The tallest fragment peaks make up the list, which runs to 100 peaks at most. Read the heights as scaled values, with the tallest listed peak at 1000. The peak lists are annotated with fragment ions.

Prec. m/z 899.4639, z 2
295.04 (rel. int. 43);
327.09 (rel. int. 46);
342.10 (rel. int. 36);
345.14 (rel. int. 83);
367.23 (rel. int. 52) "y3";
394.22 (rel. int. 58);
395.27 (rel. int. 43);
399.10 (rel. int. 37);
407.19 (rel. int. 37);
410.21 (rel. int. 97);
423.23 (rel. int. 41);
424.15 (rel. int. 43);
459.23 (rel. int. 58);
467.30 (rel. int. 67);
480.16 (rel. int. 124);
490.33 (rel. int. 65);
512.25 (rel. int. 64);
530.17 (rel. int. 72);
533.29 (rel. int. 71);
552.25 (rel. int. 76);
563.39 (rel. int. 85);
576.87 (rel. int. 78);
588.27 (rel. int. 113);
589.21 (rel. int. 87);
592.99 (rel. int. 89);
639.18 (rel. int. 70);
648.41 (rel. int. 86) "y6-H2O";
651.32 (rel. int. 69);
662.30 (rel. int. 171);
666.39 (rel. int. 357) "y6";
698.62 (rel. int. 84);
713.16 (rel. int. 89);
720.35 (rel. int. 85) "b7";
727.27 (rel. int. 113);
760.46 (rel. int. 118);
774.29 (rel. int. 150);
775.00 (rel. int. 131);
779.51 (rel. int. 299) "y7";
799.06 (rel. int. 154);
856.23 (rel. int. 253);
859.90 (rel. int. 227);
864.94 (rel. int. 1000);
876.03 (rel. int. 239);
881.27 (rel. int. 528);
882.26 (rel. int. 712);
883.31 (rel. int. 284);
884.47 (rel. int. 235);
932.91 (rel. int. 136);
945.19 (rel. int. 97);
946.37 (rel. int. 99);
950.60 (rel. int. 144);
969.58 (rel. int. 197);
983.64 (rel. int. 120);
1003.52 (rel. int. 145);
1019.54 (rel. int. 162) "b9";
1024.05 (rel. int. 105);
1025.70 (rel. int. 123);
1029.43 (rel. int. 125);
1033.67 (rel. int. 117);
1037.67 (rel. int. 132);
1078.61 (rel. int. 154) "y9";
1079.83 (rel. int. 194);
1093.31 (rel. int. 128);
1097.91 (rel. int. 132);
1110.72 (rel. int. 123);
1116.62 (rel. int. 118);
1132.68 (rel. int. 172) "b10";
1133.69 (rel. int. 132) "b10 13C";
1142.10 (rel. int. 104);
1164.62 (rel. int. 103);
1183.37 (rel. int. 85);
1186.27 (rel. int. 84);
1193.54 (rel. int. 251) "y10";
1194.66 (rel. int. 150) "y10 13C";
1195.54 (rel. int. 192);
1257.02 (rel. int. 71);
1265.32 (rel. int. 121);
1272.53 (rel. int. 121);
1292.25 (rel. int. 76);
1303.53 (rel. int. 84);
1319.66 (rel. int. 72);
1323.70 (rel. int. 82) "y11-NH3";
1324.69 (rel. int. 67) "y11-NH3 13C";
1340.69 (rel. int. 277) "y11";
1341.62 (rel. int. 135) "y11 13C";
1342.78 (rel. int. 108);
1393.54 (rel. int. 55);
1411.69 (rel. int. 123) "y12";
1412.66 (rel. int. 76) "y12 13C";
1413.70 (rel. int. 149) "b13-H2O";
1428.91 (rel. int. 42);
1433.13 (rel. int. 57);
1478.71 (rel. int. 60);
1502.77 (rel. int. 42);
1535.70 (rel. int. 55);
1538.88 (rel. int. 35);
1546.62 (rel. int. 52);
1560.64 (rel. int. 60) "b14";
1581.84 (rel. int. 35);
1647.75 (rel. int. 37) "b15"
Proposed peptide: LSGEAFDWLLGEIESK(+4)
ID confidence: 0.99
Could also be: n/a
PTMs: a SILAC label on K16
Molecular formula: C82H120[2H]4N18O27
Monoisotopic mass: 1796.9134 Da
Error: -0.1 ppm
Explained intensity: 22%
Bond coverage: 9 of 15
Protein match: DNA-directed RNA polymerase II subunit RPB1 (POLR2A, P24928)
Taxon: Homo sapiens
Residues the ladder does not order: L1-E4, W8-L9, G11-I13

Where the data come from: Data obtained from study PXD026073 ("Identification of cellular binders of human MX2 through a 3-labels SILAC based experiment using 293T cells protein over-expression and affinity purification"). Sampled organism(s): Homo sapiens. Proteolytic enzyme: trypsin. The instrument was LTQ Orbitrap Velos. Expect fragment mass errors of up to 0.5 m/z.